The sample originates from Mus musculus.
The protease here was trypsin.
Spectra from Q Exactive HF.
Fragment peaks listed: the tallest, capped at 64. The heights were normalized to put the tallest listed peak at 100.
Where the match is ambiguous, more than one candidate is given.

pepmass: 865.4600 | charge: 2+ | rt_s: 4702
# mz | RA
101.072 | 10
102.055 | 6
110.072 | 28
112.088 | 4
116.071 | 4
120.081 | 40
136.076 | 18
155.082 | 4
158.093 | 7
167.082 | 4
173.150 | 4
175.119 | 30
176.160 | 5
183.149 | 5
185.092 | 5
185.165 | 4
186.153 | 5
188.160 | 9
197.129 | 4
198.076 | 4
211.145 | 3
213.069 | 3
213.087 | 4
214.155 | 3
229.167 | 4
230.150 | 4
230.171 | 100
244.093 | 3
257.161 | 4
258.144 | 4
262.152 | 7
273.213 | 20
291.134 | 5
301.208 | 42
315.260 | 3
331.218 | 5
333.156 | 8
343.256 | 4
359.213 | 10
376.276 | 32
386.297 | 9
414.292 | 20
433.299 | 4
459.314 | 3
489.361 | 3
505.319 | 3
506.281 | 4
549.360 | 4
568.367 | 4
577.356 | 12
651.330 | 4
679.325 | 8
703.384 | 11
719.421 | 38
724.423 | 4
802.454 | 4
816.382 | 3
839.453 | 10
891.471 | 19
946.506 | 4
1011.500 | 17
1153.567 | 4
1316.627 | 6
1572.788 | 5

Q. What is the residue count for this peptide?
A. Its length is 13 residues.

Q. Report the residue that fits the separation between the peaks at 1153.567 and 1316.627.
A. Gap: 163.060 | Match: tyrosine (Y) | Residue mass: 163.063

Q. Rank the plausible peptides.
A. (tmt)-AIYFDGDFGQIVR
Confidence in the match: firm, 99%

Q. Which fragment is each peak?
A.
- immonium Q, 101.072
- immonium R-NH3, 112.088
- immonium F, 120.081
- immonium Y, 136.076
- y1-NH3, 158.093
- y1, 175.119
- whole tag, 230.171
- y2-NH3, 257.161
- a1, 273.213
- b1, 301.208
- internal-FGQ, 333.156
- a2, 386.297
- b2, 414.292
- a3, 549.360
- b3, 577.356
- y6, 719.421
- b4, 724.423
- b5, 839.453
- y8, 891.471
- b7, 1011.500
- y10, 1153.567
- y11, 1316.627